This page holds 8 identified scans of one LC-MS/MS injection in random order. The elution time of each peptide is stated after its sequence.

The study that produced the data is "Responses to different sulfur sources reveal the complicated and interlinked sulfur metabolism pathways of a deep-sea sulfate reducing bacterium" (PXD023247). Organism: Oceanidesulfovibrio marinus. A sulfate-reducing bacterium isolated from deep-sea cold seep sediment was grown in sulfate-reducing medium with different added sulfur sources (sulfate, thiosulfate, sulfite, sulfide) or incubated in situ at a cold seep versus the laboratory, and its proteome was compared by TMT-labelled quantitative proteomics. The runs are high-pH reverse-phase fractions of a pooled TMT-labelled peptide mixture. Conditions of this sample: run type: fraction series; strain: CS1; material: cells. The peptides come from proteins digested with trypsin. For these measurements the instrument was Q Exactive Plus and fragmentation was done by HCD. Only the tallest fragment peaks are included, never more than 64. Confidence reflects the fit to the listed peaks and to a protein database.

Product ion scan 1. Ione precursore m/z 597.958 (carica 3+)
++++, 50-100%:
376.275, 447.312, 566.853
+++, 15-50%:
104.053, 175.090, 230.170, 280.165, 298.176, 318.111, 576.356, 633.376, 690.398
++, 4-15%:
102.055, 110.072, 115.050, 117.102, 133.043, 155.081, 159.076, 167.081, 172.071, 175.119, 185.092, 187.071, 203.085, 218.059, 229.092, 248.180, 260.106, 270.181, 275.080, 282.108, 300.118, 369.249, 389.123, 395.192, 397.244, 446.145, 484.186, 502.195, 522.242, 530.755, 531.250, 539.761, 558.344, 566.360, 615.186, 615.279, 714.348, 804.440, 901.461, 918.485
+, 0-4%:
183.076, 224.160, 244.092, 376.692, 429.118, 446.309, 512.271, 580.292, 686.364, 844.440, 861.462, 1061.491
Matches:
1. MADPSIVC[+57.0215]GGNGGEAK[+229.1629] | 0.99
Fragment annotation: 102.06 is E immonium; 104.05 is M immonium; 115.05 is int(GG); 133.04 is C(cam) immonium; 159.08 is int(AD-CO); 167.08 is int(PS-H2O); 172.07 is int(GN); 175.09 is a2; 185.09 is int(PS); 187.07 is int(AD); 203.09 is b2; 218.06 is int(C[+57.0215]G); 224.16 is y2++; 229.09 is int(GGN); 230.17 is whole tag; 244.09 is int(GGE); 260.11 is int(VC[+57.0215]); 275.08 is int(C[+57.0215]GG); 280.17 is y3-NH3++; 282.11 is int(DPS-H2O); 298.18 is int(PSI); 300.12 is int(DPS); 318.11 is b3; 376.28 is y1; 389.12 is int(C[+57.0215]GGN); 397.24 is int(PSIV); 447.31 is y2; 484.19 is b5-H2O; 502.20 is b5; 530.76 is y9-H2O++; 531.25 is y9-NH3++; 539.76 is y9++; 558.34 is y3-H2O; 576.36 is y3; 580.29 is y10-H2O++; 615.28 is b6; 633.38 is y4; 690.40 is y5; 714.35 is b7; 804.44 is y6; 844.44 is y7-NH3; 861.46 is y7; 901.46 is y8-NH3; 918.49 is y8; 1061.49 is y9-NH3
tR = 21.7 min

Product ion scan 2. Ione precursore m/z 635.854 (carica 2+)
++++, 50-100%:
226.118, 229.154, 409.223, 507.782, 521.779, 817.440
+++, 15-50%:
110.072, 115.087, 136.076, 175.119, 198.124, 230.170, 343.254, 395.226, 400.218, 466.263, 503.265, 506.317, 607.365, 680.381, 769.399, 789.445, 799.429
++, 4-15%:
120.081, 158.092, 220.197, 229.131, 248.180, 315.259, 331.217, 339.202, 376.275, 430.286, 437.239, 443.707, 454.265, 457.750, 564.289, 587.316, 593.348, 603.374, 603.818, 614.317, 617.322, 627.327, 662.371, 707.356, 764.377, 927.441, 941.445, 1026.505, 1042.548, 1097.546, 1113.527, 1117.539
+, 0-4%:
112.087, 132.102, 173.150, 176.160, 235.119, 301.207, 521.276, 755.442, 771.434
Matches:
1. [+229.1629]-TVYSHPQPL | 0.99
Fragment annotation: 110.07 is H immonium; 132.10 is y1; 136.08 is Y immonium; 198.12 is int(PQ-CO); 226.12 is int(PQ); 229.15 is y2; 230.17 is whole tag; 235.12 is int(HP); 331.22 is b1; 339.20 is y3-H2O; 400.22 is b5-H2O++; 409.22 is b5++; 430.29 is b2; 437.24 is y4-NH3; 454.27 is y4; 457.75 is b6++; 521.78 is b7++; 593.35 is b3; 662.37 is b4-H2O; 680.38 is b4; 789.45 is a5; 799.43 is b5-H2O; 817.44 is b5; 1042.55 is b7
tR = 23.9 min

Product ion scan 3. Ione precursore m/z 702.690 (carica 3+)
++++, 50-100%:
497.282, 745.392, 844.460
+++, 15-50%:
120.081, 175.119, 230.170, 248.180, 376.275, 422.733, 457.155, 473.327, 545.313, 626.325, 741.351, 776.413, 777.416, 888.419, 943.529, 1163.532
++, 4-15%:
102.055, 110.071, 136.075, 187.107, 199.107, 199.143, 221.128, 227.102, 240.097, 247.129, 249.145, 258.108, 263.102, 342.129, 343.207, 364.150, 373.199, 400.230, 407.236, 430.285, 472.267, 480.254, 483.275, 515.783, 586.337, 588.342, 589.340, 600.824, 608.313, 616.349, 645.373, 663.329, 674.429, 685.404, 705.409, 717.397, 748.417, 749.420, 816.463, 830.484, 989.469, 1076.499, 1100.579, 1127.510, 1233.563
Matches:
1. [+229.1629]-TVN[+0.9840]AEVVSSTFDEPPQR | 0.99
Fragment annotation: 102.06 is E immonium; 120.08 is F immonium; 175.12 is y1; 187.11 is int(VS); 199.11 is int(EP-CO); 199.14 is int(VV); 227.10 is int(EP); 230.17 is whole tag; 249.15 is y4++; 263.10 is int(FD); 342.13 is int(DEP); 364.15 is int(TFD); 400.23 is y3; 430.29 is b2; 480.25 is y4-NH3; 497.28 is y4; 545.31 is b3; 608.31 is y5-H2O; 616.35 is b4; 626.33 is y5; 717.40 is a5; 741.35 is y6; 745.39 is b5; 816.46 is a6; 844.46 is b6; 888.42 is y7; 943.53 is b7; 989.47 is y8; 1076.50 is y9; 1163.53 is y10
tR = 34.6 min

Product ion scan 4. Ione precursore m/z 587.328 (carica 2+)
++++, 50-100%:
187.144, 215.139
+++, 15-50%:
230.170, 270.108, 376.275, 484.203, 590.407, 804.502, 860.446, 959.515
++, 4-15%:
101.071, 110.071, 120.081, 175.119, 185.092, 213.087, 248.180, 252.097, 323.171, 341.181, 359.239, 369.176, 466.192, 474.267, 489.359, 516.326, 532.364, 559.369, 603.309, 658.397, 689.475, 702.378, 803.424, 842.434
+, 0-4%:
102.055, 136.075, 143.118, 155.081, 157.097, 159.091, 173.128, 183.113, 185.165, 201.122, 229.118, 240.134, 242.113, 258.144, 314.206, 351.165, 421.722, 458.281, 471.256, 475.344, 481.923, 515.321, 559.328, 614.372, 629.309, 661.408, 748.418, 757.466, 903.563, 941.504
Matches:
1. TLVGTVEDAIR | 0.99
Fragment annotation: 102.06 is E immonium; 157.10 is int(VG); 173.13 is int(TV-CO); 175.12 is y1; 183.11 is int(TV-H2O); 187.14 is a2; 201.12 is int(TV); 215.14 is b2; 229.12 is int(VE); 240.13 is int(VGT-H2O); 258.14 is int(VGT); 314.21 is b3; 359.24 is y3; 421.72 is y8-H2O++; 471.26 is y9-H2O++; 474.27 is y4; 603.31 is y5; 702.38 is y6; 803.42 is y7; 842.43 is y8-H2O; 860.45 is y8; 941.50 is y9-H2O; 959.52 is y9
tR = 33.9 min

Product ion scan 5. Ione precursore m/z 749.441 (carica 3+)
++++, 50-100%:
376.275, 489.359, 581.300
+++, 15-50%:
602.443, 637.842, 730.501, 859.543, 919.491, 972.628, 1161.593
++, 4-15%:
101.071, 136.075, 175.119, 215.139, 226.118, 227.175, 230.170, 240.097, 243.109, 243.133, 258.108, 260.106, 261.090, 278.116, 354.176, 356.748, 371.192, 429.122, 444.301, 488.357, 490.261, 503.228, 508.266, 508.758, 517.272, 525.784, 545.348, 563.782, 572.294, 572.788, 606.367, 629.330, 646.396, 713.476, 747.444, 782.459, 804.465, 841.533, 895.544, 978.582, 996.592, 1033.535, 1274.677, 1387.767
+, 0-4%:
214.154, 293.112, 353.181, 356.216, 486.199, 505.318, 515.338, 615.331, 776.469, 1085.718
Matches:
1. [+229.1629]-TITTTGDNQIIEQIIK[+229.1629] | 0.99
Fragment annotation: 101.07 is Q immonium; 215.14 is int(IT); 227.18 is int(II); 230.17 is whole tag; 240.10 is int(EQ-H2O); 243.11 is int(NQ); 243.13 is int(IE); 258.11 is int(EQ); 353.18 is int(IEQ-H2O); 356.22 is int(IIE); 371.19 is int(IEQ); 376.28 is y1; 444.30 is b2; 489.36 is y2; 545.35 is b3; 602.44 is y3; 646.40 is b4; 713.48 is y4-NH3; 730.50 is y4; 747.44 is b5; 776.47 is a6; 804.47 is b6; 841.53 is y5-H2O; 859.54 is y5; 919.49 is b7; 972.63 is y6; 1033.54 is b8; 1085.72 is y7; 1161.59 is b9; 1274.68 is b10; 1387.77 is b11
tR = 49.9 min

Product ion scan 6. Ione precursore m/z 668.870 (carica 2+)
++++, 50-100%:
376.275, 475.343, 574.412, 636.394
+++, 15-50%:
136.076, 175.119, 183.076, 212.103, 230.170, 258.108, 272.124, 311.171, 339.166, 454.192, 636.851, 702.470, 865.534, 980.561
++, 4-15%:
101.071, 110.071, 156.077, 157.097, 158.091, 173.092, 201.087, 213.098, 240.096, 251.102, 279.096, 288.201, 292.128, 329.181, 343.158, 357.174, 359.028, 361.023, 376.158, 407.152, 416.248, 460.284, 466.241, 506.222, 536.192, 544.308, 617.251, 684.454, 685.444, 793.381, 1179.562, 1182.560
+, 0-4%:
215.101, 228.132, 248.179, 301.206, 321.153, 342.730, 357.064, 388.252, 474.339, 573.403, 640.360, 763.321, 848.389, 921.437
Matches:
1. EAGVDYQVVK[+229.1629] | 0.99
Fragment annotation: 101.07 is Q immonium; 136.08 is Y immonium; 157.10 is int(GV); 173.09 is a2; 183.08 is b2-H2O; 201.09 is b2; 215.10 is int(VD); 228.13 is int(QV); 230.17 is whole tag; 240.10 is b3-H2O; 251.10 is int(DY-CO); 258.11 is b3; 272.12 is int(GVD); 279.10 is int(DY); 292.13 is int(YQ); 329.18 is a4; 339.17 is b4-H2O; 343.16 is int(AGVD); 357.17 is b4; 376.28 is y1; 407.15 is int(DYQ); 454.19 is b5-H2O; 475.34 is y2; 506.22 is int(VDYQ); 574.41 is y3; 617.25 is b6-H2O; 685.44 is y4-NH3; 702.47 is y4; 763.32 is b7; 865.53 is y5; 980.56 is y6
tR = 24.1 min

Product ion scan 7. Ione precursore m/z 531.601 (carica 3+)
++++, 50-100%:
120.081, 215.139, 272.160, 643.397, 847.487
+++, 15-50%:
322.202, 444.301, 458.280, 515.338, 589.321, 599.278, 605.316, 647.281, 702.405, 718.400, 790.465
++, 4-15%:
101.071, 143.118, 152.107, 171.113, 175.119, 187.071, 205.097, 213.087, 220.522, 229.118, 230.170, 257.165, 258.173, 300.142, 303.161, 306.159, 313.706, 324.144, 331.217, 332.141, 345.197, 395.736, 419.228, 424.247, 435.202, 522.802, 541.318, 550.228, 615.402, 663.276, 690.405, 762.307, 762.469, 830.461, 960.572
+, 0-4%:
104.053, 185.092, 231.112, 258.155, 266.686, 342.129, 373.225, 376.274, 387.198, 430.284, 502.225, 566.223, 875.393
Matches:
1. [+229.1629]-DLM[+15.9949]ILDPDEMR | 0.99
Fragment annotation: 104.05 is M immonium; 175.12 is y1; 230.17 is whole tag; 306.16 is y2; 324.14 is y5++; 342.13 is int(PDE); 345.20 is b1; 430.28 is a2; 435.20 is y3; 458.28 is b2; 541.32 is b3-CH4SO; 550.23 is y4; 605.32 is b3; 647.28 is y5; 690.41 is a4; 718.40 is b4; 762.31 is y6; 875.39 is y7
tR = 42.7 min

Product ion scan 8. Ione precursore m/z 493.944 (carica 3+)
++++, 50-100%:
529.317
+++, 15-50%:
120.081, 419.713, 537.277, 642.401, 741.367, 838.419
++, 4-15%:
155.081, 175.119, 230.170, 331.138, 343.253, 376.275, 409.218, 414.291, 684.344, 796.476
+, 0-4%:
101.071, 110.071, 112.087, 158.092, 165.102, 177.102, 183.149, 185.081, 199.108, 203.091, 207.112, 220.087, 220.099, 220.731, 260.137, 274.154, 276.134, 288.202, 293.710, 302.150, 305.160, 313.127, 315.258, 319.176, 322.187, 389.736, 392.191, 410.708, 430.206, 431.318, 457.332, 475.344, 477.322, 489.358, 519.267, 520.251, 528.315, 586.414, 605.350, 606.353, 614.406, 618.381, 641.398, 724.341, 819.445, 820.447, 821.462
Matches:
1. [+229.1629]-IADLPGFQSFR | 0.99
Fragment annotation: 101.07 is Q immonium; 112.09 is R-NH3 immonium; 120.08 is F immonium; 155.08 is int(PG); 158.09 is y1-NH3; 175.12 is y1; 230.17 is whole tag; 260.14 is y4-H2O++; 276.13 is int(FQ); 302.15 is int(PGF); 305.16 is y2-NH3; 315.26 is a1; 322.19 is y2; 343.25 is b1; 392.19 is y3-NH3; 409.22 is y3; 410.71 is y7-H2O++; 414.29 is b2; 419.71 is y7++; 430.21 is int(PGFQ); 519.27 is y4-H2O; 520.25 is y4-NH3; 529.32 is b3; 537.28 is y4; 614.41 is a4; 642.40 is b4; 684.34 is y5; 724.34 is y6-NH3; 741.37 is y6; 796.48 is b6; 838.42 is y7
tR = 48.6 min